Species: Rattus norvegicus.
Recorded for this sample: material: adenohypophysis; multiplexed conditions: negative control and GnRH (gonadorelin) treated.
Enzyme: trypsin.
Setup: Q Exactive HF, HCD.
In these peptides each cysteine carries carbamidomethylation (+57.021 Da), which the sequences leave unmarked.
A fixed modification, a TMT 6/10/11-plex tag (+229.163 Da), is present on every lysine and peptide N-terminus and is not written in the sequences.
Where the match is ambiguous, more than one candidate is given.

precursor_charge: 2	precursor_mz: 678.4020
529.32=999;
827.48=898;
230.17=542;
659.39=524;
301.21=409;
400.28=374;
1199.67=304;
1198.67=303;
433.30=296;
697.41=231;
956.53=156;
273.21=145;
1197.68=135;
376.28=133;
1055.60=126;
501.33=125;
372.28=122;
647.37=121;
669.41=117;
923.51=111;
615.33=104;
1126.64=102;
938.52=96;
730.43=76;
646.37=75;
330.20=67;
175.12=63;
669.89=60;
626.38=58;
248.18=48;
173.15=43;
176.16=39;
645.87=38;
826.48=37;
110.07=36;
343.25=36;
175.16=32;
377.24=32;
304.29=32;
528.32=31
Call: AVEPAPEGK
Chance of being right: 0.99
Mods: only the fixed ones
Formula: C55[13C]8H104N12[15N]2O18
Precursor error: +2.4 ppm
Intensity explained: 78%
Stretches of unproven order: P6-E7
Identified fragments:
529.32 → b3
827.48 → y6
230.17 → tag ion
659.39 → y4
301.21 → b1
400.28 → b2
433.30 → y2
697.41 → b5
956.53 → y7
273.21 → a1
376.28 → y1
1055.60 → y8
501.33 → a3
372.28 → a2
669.41 → a5
923.51 → b7
938.52 → y7-H2O
730.43 → y5
330.20 → y4²⁺
669.89 → p-NH3²⁺
626.38 → b4